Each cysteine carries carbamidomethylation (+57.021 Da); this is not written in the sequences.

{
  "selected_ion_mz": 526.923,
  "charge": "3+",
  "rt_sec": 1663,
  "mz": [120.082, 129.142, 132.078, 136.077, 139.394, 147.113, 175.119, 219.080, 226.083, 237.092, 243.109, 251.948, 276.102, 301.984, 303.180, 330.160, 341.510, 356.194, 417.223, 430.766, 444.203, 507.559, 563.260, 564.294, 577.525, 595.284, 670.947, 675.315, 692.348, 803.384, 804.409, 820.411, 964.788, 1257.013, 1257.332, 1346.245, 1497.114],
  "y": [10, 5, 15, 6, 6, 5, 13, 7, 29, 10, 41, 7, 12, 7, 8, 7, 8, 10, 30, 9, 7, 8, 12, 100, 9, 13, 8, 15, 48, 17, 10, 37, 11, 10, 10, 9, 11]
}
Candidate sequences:
1. NQLQGAM(+15.99)QQFNQR 99%
Mods: oxidation on M7
Formula: C64H103N23O22S
Bonds covered: 8 of 12
Protein: NEDD4-like E3 ubiquitin-protein ligase WWP1 (WWP1, Q9H0M0)
Position in protein: 428-440
Species: Homo sapiens
Observed mass: 1577.747 Da
Peak identities: imm. F = 120.082, y1 = 175.119, AM(+15.99) internal = 219.080, b2-NH3 = 226.083, b2 = 243.109, M(+15.99)Q internal = 276.102, y2 = 303.180, b3 = 356.194, y3 = 417.223, y4 = 564.294, b6-NH3 = 595.284, y5-NH3 = 675.315, y5 = 692.348, y6-NH3 = 803.384, y6 = 820.411

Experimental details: Sample: Homo sapiens. The proteins underwent trypsin digestion. Precursor fragmentation: HCD.